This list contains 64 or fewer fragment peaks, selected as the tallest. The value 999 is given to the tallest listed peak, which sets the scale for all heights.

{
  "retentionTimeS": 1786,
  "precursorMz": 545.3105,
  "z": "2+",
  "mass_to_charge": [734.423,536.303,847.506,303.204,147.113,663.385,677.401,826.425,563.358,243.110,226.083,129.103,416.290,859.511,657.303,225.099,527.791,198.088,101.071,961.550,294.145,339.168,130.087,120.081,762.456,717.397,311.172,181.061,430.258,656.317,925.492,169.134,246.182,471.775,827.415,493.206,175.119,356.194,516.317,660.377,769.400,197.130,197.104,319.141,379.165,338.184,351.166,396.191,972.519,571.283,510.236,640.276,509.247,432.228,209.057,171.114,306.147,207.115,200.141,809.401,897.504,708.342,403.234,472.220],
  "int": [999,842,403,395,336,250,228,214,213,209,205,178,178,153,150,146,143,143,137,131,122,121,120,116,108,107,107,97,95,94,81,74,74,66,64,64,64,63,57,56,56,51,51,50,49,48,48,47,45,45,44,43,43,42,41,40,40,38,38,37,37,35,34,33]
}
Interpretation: QNLGNFLGVK, 0.99
PTMs: none; Precursor mass error: +7.9 ppm; Explained intensity: 74%; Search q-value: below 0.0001; Source protein: Lon protease (lon, Q72CE6); Residues whose order the peaks leave open: none
Matched peaks: 734.423 [y7]; 536.303 [parent-H2O 2+]; 847.506 [y8]; 303.204 [y3]; 147.113 [y1]; 677.401 [y6]; 826.425 [b8-H2O]; 563.358 [y5]; 243.110 [b2]; 226.083 [b2-NH3]; 129.103 [y1-H2O]; 416.290 [y4]; 657.303 [b6-NH3]; 225.099 [b2-H2O]; 101.071 [a1]; 961.550 [y9]; 339.168 [b3-NH3]; 130.087 [y1-NH3]; 120.081 [imm(F)]; 717.397 [y7-NH3]; 656.317 [b6-H2O]; 925.492 [b9-H2O]; 246.182 [y2]; 827.415 [b8-NH3]; 356.194 [b3]; 660.377 [y6-NH3]; 769.400 [b7-H2O]; 319.141 [internal GNF]; 338.184 [b3-H2O]; 396.191 [b4-NH3]; 510.236 [b5-NH3]; 509.247 [b5-H2O]; 432.228 [internal LGNF]; 171.114 [internal LG]

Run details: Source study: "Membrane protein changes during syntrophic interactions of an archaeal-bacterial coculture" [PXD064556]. The study covers Nitratidesulfovibrio vulgaris str. Hildenborough and Methanococcus maripaludis S2. Sample details: material: whole cells; medium: CCMA medium, anaerobic, 37 °C; time: stationary phase. Digestion was done with trypsin. The measurements used Orbitrap Exploris 480 as the mass spectrometer and HCD for fragmentation.